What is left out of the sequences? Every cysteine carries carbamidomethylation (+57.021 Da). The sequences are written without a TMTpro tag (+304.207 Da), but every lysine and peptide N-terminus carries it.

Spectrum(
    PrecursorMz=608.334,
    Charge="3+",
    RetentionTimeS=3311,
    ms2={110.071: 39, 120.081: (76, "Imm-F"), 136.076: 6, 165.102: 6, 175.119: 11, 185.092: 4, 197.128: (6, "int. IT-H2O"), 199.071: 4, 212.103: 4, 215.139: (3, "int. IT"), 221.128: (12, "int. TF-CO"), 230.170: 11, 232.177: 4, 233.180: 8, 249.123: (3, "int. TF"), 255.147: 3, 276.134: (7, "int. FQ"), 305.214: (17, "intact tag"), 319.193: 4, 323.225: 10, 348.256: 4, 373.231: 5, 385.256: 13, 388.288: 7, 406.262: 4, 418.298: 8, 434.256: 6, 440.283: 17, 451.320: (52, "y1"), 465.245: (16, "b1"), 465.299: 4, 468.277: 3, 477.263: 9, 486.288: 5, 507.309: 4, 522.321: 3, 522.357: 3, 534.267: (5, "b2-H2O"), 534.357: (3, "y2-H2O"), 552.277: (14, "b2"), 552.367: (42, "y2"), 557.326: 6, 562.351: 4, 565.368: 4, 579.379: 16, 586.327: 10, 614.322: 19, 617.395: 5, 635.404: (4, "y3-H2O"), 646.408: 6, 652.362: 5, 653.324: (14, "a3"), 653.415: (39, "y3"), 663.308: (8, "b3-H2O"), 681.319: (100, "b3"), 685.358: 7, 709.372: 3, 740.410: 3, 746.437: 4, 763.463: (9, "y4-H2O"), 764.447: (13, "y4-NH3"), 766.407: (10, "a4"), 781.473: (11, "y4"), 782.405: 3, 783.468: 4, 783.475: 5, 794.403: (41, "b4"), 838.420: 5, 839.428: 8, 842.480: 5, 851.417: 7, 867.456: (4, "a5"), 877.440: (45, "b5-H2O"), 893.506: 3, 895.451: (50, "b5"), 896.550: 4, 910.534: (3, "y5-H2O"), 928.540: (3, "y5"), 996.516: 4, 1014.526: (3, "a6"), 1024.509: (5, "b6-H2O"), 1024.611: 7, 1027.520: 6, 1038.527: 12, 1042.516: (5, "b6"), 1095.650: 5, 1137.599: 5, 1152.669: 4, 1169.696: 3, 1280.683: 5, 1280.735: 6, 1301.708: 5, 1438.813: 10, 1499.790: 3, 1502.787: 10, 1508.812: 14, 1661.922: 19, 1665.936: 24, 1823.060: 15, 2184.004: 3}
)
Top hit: CSEITFQTTK
Assignment confidence: near certain, 99%
Modified residues: only the fixed ones | Chemical formula: C67[13C]14H133N15[15N]4O25S | Explained intensity: 55%

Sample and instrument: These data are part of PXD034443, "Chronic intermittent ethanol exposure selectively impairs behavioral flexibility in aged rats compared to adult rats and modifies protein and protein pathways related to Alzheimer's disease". Species of origin: Rattus norvegicus. Conditions of this sample: material: hippocampus; time: aged (70 weeks old at start); tmt mix: ethanol gavage and water gavage rats; fraction: 17. The enzyme used for digestion was trypsin. Measured on Q Exactive HF.